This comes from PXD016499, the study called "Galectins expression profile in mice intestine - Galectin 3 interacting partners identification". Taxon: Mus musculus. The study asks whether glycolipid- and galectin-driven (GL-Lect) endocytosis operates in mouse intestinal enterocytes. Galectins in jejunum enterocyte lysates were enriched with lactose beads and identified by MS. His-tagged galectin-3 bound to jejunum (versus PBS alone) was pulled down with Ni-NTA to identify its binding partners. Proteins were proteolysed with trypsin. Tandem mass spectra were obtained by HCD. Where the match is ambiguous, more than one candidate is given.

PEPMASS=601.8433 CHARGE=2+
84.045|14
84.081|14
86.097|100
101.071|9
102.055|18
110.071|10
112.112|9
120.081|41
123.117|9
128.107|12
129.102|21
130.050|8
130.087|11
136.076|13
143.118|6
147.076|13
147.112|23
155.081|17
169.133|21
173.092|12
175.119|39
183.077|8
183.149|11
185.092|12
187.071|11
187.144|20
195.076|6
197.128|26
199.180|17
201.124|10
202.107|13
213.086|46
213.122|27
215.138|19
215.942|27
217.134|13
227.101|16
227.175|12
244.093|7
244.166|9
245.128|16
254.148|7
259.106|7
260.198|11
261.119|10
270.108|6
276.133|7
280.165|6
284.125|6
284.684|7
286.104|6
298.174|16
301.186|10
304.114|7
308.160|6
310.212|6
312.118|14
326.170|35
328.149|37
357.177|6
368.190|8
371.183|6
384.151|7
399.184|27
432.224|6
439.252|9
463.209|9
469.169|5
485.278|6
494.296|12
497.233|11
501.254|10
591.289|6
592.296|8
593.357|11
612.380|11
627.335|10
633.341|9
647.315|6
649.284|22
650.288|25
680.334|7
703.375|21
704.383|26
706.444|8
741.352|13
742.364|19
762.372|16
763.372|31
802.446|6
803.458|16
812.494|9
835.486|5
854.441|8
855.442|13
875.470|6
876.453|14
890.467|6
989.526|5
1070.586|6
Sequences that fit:
1. [Delta:H(2)C(2)]-LGGNEIVSFLK (70%)
Neutral mass: 1201.672 Da
Interpreted peaks:
* 84.045 = imm E-H2O
* 84.081 = imm K-NH3
* 86.097 = imm L/I
* 102.055 = imm E
* 112.112 = a1
* 120.081 = imm F
* 129.102 = y1-H2O
* 130.087 = y1-NH3
* 147.112 = y1
* 169.133 = a2
* 197.128 = b2
* 254.148 = b3
* 260.198 = y2
* 357.177 = int(NEI)
* 368.190 = b4
* 494.296 = y4
* 497.233 = b5
* 593.357 = y5
* 706.444 = y6
* 835.486 = y7
* 989.526 = y9-NH3